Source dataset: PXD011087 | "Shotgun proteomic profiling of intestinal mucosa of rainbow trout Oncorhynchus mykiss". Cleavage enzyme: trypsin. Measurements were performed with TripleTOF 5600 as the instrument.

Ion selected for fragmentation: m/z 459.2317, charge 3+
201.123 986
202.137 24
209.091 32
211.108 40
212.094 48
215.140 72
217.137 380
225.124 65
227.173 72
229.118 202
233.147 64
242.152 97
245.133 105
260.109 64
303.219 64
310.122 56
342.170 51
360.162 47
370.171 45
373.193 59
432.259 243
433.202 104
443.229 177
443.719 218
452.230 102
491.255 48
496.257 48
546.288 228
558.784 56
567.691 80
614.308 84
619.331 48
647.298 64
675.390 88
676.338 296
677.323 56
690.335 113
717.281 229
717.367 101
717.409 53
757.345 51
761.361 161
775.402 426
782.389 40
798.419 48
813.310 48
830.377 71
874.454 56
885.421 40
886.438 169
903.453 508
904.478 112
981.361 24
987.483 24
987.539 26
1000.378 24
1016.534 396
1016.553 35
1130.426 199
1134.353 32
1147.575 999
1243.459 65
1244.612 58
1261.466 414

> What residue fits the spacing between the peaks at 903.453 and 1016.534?
With a residue mass of 113.084, leucine or isoleucine (L/I) matches the gap of 113.081.

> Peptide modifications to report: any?
The answer is no.

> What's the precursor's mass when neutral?
The calculation (m/z − 1.00728) × 3 returns 1374.673 Da.

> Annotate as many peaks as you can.
a2	201.123
b2-18	211.108
internal LM-28	217.137
b2	229.118
internal IQ	242.152
internal LM	245.133
y2	303.219
b3	360.162
internal MIQ	373.193
y3	432.259
y7-18^2	443.229
y7-17^2	443.719
y7^2	452.230
y5	676.338
y6	775.402
y7-17	886.438
y7	903.453
y8	1016.534
y9	1147.575

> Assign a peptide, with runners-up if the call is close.
DLMIQVEDERK, 99%